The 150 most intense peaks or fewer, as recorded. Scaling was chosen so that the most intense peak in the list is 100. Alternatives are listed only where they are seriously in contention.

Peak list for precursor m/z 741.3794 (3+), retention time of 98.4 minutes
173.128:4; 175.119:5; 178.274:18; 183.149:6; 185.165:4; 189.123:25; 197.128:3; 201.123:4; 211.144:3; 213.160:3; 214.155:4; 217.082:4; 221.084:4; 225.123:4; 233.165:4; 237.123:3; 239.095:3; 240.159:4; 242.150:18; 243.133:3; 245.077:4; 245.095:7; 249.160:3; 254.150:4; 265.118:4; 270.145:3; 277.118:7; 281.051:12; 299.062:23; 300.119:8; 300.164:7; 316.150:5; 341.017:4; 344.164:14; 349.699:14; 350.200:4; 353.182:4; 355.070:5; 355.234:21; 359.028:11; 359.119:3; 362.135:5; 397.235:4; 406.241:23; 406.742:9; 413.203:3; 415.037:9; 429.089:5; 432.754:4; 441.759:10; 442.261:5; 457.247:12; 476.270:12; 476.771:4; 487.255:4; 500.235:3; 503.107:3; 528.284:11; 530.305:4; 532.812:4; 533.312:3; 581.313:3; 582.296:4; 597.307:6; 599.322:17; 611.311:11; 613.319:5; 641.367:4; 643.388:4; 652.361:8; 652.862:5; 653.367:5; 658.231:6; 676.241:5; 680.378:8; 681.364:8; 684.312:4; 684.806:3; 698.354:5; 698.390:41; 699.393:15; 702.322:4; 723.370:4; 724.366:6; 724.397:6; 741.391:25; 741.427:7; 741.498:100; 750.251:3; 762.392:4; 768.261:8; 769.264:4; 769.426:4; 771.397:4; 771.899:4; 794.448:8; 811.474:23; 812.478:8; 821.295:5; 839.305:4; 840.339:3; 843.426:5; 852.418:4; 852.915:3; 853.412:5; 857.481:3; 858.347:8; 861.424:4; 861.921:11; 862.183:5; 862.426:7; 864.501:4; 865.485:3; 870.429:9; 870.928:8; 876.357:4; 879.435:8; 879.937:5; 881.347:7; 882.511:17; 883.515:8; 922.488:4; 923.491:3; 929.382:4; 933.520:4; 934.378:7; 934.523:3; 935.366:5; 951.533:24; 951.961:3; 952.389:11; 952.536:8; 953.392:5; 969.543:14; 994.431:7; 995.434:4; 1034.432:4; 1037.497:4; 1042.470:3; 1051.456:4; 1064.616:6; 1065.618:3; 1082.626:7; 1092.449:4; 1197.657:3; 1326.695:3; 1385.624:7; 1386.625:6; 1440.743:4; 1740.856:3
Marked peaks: 189.123 (y2) | 242.150 (b2) | 355.234 (b3) | 599.322 (b5) | 698.390 (b6) | 811.474 (b7) | 882.511 (b8) | 969.543 (b9) | 1082.626 (b10) | 1197.657 (b11) | 1326.695 (b12) | 1440.743 (b13) | 225.123 (b2-NH3) | 581.313 (b5-H2O) | 582.296 (b5-NH3) | 680.378 (b6-H2O) | 681.364 (b6-NH3) | 794.448 (b7-NH3) | 864.501 (b8-H2O) | 865.485 (b8-NH3) | 951.533 (b9-H2O) | 1064.616 (b10-H2O) | 214.155 (a2) | 316.150 (int. SID) | 344.164 (int. PM[Oxidation]V) | 359.119 (int. DEN) | 457.247 (int. LPM[Oxidation]V) | 528.284 (int. PM[Oxidation]VLA) | 699.393 (b6 13C) | 812.478 (b7 13C) | 883.515 (b8 13C) | 952.536 (b9-H2O 13C) | 1065.618 (b10-H2O 13C)
Proposed peptide: QLLPM[Oxidation]VLASIDENTDTYLVA
Confidence: very strong
Competing matches: none
Chemical formula: C98H160N22O34S
Monoisotopic mass: 2221.1188 Da
Precursor mass error: -1.1 ppm
Share of listed intensity explained: 32%
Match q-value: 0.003
From protein: Cell division control protein 45 (CDC45, Q08032)
Species: Saccharomyces cerevisiae
Observed mass: 2221.116 Da
Cleavage: one end was not made by the enzyme

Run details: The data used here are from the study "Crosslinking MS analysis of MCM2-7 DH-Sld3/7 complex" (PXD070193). The sample was prepared from Saccharomyces cerevisiae. Crosslinking mass spectrometry was used to check the 3D organisation of the phosphorylated MCM2-7 double hexamer bound to Sld3-Sld7, especially the flexible Sld3/7 regions, in support of cryo-EM models. A single BS3-crosslinked preparation was digested and fractionated by size exclusion chromatography, and each fraction was analysed by LC-MS/MS, with some fractions injected twice. Recorded for this sample: run type: fraction series; material: purified MCM2-7 double hexamer-Sld3/Sld7 protein complex; treatment: BS3 crosslinking; dose: 5 mM BS3; extract: tryptic peptides, size exclusion enriched crosslinked peptides; fraction: SEC fraction 7. The proteins were cleaved with trypsin. Instrument of acquisition: Orbitrap Fusion Lumos.